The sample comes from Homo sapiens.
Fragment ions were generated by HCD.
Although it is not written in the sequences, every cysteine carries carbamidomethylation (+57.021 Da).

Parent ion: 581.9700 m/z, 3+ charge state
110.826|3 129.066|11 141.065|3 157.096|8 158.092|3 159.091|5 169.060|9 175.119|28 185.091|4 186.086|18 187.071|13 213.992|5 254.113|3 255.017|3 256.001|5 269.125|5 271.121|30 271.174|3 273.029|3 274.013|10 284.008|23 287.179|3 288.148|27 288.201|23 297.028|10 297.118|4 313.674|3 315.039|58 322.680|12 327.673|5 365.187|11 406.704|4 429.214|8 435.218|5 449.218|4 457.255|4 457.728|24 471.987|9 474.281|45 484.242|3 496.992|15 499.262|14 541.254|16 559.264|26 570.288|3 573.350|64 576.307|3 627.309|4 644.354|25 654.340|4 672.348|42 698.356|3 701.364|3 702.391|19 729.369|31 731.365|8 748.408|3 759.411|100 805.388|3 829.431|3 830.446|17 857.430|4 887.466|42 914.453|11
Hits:
1. MRPSSLGQGAGEVWLR 99%
Molecular formula: C75H122N24O22S
Monoisotopic mass: 1742.8886 Da
Error: -0.3 ppm
Intensity explained: 77%
Protein match: Fibroblast growth factor-binding protein 2 (FGFBP2, Q9BYJ0)
Protein's organism: Homo sapiens
Fragment annotation: y6 = 759.41, y4 = 573.35, y3 = 474.28, b6 = 672.35, y8 = 887.47, b7 = 729.37, b2-NH3 = 271.12, y1 = 175.12, b2 = 288.15, b5 = 559.26, a6 = 644.35, b9^2 = 457.73, y2 = 288.20, y5 = 702.39, int(GQ) = 186.09, y7 = 830.45, b5-H2O = 541.25, y9-H2O^2 = 499.26, int(GE) = 187.07, b9 = 914.45, int(GA) = 129.07, b7^2 = 365.19, int(GE-H2O) = 169.06, int(PS-CO) = 157.10, b8^2 = 429.21, imm W = 159.09, b6-H2O^2 = 327.67, int(PS) = 185.09, b6-H2O = 654.34, b9-NH3^2 = 449.22, b8 = 857.43, y3-NH3 = 457.26, b10-H2O^2 = 484.24, a8 = 829.43, y1-NH3 = 158.09, y2-NH3 = 271.17, y4^2 = 287.18, int(PSSLGQ) = 570.29